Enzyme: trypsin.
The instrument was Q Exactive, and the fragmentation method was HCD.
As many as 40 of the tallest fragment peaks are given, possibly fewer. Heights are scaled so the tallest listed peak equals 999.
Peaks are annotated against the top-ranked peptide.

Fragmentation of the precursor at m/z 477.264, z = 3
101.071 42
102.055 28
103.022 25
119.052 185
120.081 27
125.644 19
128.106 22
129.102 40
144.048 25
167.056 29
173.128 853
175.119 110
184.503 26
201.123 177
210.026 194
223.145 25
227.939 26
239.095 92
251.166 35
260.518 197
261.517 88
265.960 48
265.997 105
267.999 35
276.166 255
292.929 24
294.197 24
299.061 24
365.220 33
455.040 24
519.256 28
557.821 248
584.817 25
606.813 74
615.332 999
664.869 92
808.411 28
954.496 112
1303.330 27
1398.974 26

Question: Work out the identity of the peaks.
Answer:
y1: 175.119
y2: 276.166
y4: 519.256
y9²⁺: 557.821
y10²⁺: 615.332
y11²⁺: 664.869
b2: 201.123
y10-NH3²⁺: 606.813
a2: 173.128
E immonium: 102.055

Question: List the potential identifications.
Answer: TVDLNRVLNETR
How sure: 99%